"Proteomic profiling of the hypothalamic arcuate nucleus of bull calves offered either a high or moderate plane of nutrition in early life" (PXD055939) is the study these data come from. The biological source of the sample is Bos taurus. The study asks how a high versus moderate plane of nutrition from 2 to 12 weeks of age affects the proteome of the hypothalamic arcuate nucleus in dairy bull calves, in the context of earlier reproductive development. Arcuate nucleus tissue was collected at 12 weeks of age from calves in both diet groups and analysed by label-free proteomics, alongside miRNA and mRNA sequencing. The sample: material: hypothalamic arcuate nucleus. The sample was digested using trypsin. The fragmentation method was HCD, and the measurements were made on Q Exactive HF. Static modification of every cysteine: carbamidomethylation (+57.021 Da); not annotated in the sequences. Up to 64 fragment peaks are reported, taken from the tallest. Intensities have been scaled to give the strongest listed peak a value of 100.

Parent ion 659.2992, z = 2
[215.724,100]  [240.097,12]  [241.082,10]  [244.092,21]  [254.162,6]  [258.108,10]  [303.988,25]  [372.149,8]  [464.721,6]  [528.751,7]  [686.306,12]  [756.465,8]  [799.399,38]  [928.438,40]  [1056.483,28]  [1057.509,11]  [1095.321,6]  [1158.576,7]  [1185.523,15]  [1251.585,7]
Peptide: RPSEESLEQEN
Estimated confidence: 0.99
PTMs: none
Chemical formula: C52H84N16O24
Monoisotopic mass: 1316.5844 Da
Error: -0.4 ppm
Cleavages seen: 6 of 10
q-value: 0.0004
Species: Bos taurus
Precursor neutral mass: 1316.584 Da
Cleavage: one end was not made by the enzyme
Peaks accounted for:
b2+: 254.16
b6+: 686.31
b7+: 799.40
b8+: 928.44
b8++: 464.72
b9+: 1056.48
b9++: 528.75
b10+: 1185.52
y2-H2O+: 244.09
y3-H2O+: 372.15
EQ-H2O internal: 240.10
EQ internal: 258.11